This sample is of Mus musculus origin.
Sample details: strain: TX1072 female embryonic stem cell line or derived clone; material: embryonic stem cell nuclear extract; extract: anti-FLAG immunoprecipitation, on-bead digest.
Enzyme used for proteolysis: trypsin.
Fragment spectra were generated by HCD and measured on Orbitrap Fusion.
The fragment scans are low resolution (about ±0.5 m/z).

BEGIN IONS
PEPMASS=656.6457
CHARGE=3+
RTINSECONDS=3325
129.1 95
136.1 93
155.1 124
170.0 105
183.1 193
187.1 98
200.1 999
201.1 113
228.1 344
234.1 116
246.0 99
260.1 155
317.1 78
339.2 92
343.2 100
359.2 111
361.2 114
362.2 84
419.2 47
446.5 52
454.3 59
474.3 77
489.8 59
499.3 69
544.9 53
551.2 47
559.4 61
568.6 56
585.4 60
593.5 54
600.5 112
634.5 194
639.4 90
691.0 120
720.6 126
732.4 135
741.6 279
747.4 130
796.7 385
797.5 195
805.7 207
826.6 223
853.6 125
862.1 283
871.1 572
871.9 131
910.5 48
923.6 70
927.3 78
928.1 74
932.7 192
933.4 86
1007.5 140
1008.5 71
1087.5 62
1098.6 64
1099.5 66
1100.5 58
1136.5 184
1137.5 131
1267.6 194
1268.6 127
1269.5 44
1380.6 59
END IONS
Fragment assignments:
| m/z | ion |
|---|---|
| 234.1 | y2 |
| 499.3 | y4 |
| 600.5 | y5 |
| 1007.5 | y8 |
| 1136.5 | y9 |
| 568.6 | y9²⁺ |
| 1267.6 | y10 |
| 634.5 | y10²⁺ |
| 1380.6 | y11 |
| 691.0 | y11²⁺ |
| 741.6 | y12²⁺ |
| 805.7 | y13²⁺ |
| 871.1 | y14²⁺ |
| 927.3 | y15²⁺ |
| 228.1 | b2 |
| 359.2 | b3 |
| 129.1 | y1-H2O |
| 732.4 | y12-H2O²⁺ |
| 796.7 | y13-H2O²⁺ |
| 862.1 | y14-H2O²⁺ |
| 200.1 | a2 |
| 136.1 | immonium Y |
| 1008.5 | y8 13C |
| 1137.5 | y9 13C |
| 1268.6 | y10 13C |
Best match: NLMQTLMEDYETHKSK (confident)
PTMs: none; Calculated monoisotopic mass: 1966.9128 Da; Mass error: +1.2 ppm; Protein match: PALM2-AKAP2 fusion protein (Pakap, O54931); Position in protein: 1020-1035; Neutral mass: 1966.915 Da